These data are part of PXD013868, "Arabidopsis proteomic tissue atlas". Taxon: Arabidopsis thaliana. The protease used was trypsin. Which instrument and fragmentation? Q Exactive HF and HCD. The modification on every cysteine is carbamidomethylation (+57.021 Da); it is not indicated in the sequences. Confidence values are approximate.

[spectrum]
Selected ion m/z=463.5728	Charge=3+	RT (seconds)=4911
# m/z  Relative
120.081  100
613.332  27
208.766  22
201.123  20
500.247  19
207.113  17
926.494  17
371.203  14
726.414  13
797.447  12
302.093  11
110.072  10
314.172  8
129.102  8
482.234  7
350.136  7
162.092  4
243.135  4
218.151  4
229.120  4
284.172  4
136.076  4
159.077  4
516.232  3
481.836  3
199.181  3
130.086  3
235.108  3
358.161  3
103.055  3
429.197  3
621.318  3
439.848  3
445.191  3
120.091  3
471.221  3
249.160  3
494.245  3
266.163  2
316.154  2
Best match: FSDIEALIESHK
Reliability: very strong
Lower-ranked matches: none in contention
Calculated mass: 1387.6983 Da
Intensity explained: 80%
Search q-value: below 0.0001
Precursor neutral mass: 1387.697 Da
Fragment ions:
110.072 Imm-H
120.081 Imm-F
129.102 y1-H2O
130.086 y1-NH3
201.123 internal-DI-CO
207.113 a2
229.120 internal-DI
235.108 b2
243.135 internal-IE
266.163 y2-H2O
284.172 y2
314.172 internal-IEA
350.136 b3
358.161 internal-DIE
371.203 y3
429.197 internal-DIEA
445.191 internal-SDIE
482.234 y4-H2O
500.247 y4
613.332 y5
621.318 y11²⁺
726.414 y6
797.447 y7
926.494 y8